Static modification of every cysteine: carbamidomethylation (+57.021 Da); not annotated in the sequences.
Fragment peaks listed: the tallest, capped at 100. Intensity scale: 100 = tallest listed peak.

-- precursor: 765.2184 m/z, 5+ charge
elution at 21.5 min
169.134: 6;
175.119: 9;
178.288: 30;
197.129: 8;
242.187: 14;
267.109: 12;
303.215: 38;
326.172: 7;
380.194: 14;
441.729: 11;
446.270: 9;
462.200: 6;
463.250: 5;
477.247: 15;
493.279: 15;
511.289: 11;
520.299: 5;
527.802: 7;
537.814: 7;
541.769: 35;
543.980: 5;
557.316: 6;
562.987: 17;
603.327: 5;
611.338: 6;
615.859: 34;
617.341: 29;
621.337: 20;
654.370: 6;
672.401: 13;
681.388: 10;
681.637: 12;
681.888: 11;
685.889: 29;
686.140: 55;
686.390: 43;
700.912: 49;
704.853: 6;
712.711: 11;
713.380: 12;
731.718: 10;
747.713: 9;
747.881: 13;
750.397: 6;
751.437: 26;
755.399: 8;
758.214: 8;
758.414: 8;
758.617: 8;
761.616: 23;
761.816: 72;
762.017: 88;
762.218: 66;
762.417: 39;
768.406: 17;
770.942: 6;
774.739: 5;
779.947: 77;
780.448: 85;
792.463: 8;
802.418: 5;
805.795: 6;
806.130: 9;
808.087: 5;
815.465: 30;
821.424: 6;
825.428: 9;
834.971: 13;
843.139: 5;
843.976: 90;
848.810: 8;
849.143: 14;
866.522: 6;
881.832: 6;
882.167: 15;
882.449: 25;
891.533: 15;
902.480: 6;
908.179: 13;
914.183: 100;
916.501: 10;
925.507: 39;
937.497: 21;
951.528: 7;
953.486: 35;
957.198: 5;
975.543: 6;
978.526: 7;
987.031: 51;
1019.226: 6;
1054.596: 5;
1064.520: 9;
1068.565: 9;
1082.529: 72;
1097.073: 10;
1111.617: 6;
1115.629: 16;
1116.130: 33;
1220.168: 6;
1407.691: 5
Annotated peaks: y1+ +R 175.119 | y2+ +K 303.215 | y5+ +HVD 654.370 | y7+ +LV 866.522 | y9++ +AH 537.814 | y11++ +GV 615.859 | y12++ +L 672.401 | y13++ +G 700.912 | y14++ +T 751.437 | y15++ +G 779.947 | y15+++ 520.299 | y16++ +A 815.465 | y16+++ 543.980 | y17++ +G 843.976 | y17+++ 562.987 | y18++ +Y 925.507 | y18+++ 617.341 | y22++ 1115.629 | y24+++ +GK 805.795 | y25+++ +E 848.810 | y26+++ +V 881.832 | y27+++ +P 914.183 | y28+++ +E 957.198 | b2+ +EH 267.109 | b3+ +L 380.194 | b4+ +I 493.279 | b5+ +Q 621.337 | b6+ +F 768.406 | b7+ +G 825.428 | b8+ +G 882.449 | b8++ 441.729 | b9+ +A 953.486 | b9++ 477.247 | b10+ +E 1082.529 | b10++ 541.769 | b13+ +PVE 1407.691 | b18++ 937.497 | b19++ +V 987.031 | b20++ +Y 1068.565 | b20+++ 712.711 | b21++ +G 1097.073 | b21+++ 731.718 | b22+++ +A 755.399 | b24+++ +GT 808.087 | y15-H2O++ 770.942 | y17-H2O++ 834.971 | y18-H2O++ 916.501 | b5-H2O+ 603.327 | b6-H2O+ 750.397 | b10-H2O+ 1064.520 | b19-NH3++ 978.526 | prec-H2O^5 761.616 | prec-NH3^5 761.816 | internal-PV-CO 169.134 | internal-PV 197.129 | internal-EPV 326.172 | internal-PVEGK 511.289 | prec-NH3^5 M+1 762.017 | prec-NH3^5 M+2 762.218 | prec-NH3^5 M+3 762.417 | y15++ M+1 780.448 | y24+++ M+1 806.130 | y25+++ M+1 849.143 | y26+++ M+1 882.167 | y22++ M+1 1116.130
Call: EHLIQFGGAEPVEGKPIAVYGAGTGLGVAHLVHVDKR 0.98
Mass error: +4.7 ppm
Matched intensity: 79%
Backbone bonds with an ion: 27 of 36
Source protein: Glucokinase (glk, P0A6V9)
Residues: 114-150
Order not shown by the fragments: E1-H2, G14-K15, P16-A18, G27-V28, A29-H30, L31-V32, H33-D35

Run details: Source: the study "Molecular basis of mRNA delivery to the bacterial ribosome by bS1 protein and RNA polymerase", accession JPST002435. The specimen is from Escherichia coli. Sample conditions: fraction: peptide SEC fraction 5. The protein sample was treated with trypsin for digestion. Spectra were acquired by HCD fragmentation; the instrument was Orbitrap Fusion Lumos.